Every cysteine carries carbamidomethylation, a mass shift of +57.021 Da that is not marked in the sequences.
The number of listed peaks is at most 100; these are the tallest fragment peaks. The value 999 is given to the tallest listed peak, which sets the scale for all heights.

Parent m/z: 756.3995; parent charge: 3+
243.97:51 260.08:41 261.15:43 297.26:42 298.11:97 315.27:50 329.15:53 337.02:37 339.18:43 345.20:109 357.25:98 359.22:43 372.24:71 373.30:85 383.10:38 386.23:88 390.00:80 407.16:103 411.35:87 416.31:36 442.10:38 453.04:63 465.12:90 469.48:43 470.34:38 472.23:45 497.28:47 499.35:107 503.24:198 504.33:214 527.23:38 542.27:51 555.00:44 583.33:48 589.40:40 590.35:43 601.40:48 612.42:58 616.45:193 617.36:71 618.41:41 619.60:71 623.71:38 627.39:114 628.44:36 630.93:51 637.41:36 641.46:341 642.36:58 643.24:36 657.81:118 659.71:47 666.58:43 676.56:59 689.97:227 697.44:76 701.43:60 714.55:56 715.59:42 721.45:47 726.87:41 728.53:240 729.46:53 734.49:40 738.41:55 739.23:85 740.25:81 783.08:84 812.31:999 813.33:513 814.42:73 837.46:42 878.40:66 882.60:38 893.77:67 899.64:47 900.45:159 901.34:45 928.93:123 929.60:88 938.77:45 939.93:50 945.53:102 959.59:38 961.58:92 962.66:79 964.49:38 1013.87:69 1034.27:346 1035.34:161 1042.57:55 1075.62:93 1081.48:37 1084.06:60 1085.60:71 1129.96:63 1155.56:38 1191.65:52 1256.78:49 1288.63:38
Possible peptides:
* SLPIPNHYGVDDFPVIIQDK (0.99)
PTMs: none | Monoisotopic mass: 2266.1634 Da | Intensity explained: 37% | Species: Escherichia coli | Order not fixed by the main ion series: S1-L2, P5-G9, V10-D12, P14-V15, Q18-K20
Matched peaks:
- b3, 298.11
- y3, 390.00
- b4, 411.35
- y4, 503.24
- y5, 616.45
- y5 isotope, 617.36
- y18³⁺, 689.97
- b13²⁺, 728.53
- y7, 812.31
- y7 isotope, 813.33
- y16²⁺, 928.93
- y8, 959.59
- b9-H2O, 961.58
- y18²⁺, 1034.27
- y11, 1288.63

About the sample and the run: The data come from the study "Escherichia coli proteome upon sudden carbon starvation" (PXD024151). Taxon: Escherichia coli. Conditions of this sample: material: cells. Digested with trypsin. Mass spectrometer LTQ Orbitrap Elite, fragmentation CID. Fragments were measured at unit resolution, so match them within 0.5 m/z.